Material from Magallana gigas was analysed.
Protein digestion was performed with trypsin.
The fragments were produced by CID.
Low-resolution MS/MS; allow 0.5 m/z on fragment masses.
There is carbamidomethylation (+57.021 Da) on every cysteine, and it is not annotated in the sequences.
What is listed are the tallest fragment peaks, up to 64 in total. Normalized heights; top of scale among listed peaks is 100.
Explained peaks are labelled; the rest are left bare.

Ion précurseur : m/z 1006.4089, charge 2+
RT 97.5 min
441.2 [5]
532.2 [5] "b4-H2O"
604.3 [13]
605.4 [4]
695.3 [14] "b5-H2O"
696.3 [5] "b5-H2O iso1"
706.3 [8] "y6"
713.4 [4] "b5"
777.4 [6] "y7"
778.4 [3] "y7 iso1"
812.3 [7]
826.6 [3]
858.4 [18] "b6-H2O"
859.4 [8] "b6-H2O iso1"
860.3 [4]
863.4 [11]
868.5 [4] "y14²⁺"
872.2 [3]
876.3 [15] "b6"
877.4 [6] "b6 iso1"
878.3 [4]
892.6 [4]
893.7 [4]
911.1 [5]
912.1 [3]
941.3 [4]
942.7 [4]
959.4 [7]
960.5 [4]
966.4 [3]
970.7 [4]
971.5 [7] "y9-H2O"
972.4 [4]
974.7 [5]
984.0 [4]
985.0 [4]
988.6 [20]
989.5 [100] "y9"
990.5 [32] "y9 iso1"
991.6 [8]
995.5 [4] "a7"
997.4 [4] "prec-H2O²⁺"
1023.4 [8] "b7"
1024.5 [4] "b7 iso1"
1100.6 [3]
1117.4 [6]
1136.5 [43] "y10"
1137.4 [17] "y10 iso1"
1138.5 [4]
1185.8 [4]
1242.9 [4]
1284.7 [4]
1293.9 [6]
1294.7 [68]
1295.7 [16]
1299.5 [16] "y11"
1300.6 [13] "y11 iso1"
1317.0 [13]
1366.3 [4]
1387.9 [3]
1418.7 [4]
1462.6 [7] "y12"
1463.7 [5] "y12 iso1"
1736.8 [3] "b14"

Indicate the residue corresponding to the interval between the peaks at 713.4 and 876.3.
The residue mass of tyrosine (Y) is 163.1, which matches the gap of 162.9.

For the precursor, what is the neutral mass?
The calculation (m/z − 1.00728) × 2 returns 2010.803 Da.

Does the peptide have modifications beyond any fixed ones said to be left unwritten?
Yes. Reportable: oxidation on M2.

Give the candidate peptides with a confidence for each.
{"EM(+15.99)LCYYFPDASNNDEK": "almost certain"}